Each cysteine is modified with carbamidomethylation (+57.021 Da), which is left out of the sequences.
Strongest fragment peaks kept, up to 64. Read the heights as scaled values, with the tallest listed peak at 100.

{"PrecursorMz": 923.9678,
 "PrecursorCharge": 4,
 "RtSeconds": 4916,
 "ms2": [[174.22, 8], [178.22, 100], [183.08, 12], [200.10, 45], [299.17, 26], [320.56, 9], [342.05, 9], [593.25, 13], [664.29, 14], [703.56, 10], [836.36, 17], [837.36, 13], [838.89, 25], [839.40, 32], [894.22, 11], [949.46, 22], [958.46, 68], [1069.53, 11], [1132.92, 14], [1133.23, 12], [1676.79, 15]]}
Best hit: AQVPGSSPGLLSLSLNQQPAAPECK[GG]VLTAAGNSCR (confidence 0.60)
Matched peaks: y5 = 593.25, y6 = 664.29, y8 = 836.36, y9 = 949.46, y14 = 1676.79, y14(2+) = 838.89, y17(2+) = 958.46, b2 = 200.10, b3 = 299.17, b2-17 = 183.08, y14(2+) M+1 = 839.40

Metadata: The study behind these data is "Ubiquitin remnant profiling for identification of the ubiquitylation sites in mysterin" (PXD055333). The sample material stems from Homo sapiens. Experimental condition: strain: HEK293T; material: cells; genotype: mysterin RING finger mutant (H4014N) overexpression; extract: K-ε-GG ubiquitin remnant peptide enrichment. The protease here was trypsin. Run on Orbitrap Fusion Lumos, fragmented with HCD.